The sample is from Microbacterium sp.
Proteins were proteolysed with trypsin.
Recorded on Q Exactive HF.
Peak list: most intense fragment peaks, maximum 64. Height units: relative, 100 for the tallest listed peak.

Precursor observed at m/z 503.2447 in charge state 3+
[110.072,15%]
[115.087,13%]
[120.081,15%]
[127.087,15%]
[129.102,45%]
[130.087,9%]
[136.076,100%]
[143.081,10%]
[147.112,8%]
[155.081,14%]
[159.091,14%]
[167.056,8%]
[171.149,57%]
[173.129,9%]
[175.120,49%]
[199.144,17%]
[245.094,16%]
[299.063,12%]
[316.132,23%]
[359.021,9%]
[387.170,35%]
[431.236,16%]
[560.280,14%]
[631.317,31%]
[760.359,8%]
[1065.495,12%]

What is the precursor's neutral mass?
M = (m/z − 1.00728) × 3 = 1506.712 Da.

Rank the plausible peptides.
1. VVPM(ox)AAYEAEQQR (0.99)

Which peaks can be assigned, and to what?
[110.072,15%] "unknown"
[115.087,13%] "internal-AA-CO"
[120.081,15%] "unknown"
[127.087,15%] "unknown"
[129.102,45%] "unknown"
[130.087,9%] "unknown"
[136.076,100%] "imm. Y"
[143.081,10%] "internal-AA"
[147.112,8%] "unknown"
[155.081,14%] "unknown"
[159.091,14%] "unknown"
[167.056,8%] "unknown"
[171.149,57%] "a2"
[173.129,9%] "unknown"
[175.120,49%] "y1"
[199.144,17%] "b2"
[245.094,16%] "internal-PM(ox)"
[299.063,12%] "unknown"
[316.132,23%] "internal-PM(ox)A"
[359.021,9%] "unknown"
[387.170,35%] "internal-PM(ox)AA"
[431.236,16%] "y3"
[560.280,14%] "y4"
[631.317,31%] "y5"
[760.359,8%] "y6"
[1065.495,12%] "y9"